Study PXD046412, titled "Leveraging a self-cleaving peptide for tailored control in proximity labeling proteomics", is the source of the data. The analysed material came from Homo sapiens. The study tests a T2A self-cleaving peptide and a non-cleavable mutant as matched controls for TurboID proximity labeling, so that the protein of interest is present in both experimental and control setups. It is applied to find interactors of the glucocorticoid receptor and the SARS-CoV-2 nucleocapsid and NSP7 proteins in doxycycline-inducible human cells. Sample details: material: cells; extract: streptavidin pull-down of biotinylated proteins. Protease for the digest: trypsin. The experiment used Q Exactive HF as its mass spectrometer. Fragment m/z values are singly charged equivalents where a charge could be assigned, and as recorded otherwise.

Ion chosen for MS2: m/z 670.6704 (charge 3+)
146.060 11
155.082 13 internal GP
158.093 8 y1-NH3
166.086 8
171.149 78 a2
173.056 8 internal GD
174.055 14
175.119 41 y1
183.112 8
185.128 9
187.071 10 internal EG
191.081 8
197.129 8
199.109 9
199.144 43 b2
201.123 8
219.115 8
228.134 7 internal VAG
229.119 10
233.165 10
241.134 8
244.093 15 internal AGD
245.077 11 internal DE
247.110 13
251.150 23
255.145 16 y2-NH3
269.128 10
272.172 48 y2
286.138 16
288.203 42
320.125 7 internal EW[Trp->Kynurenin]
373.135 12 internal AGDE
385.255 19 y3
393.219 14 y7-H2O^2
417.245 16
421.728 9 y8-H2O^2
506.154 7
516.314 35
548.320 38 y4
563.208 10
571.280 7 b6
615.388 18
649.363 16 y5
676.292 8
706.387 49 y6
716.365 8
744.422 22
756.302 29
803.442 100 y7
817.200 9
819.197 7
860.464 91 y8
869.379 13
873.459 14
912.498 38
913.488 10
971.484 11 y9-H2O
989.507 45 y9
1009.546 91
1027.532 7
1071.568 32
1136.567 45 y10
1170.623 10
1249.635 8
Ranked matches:
#1 VVAGDEW[Trp->Kynurenin]LFEGPGTYIPR, 0.85
Molecular formula: C93H136N22O28
Matched intensity: 55%
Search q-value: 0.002
Species: Homo sapiens
Stretches of unproven order: A3-E6, W7-L8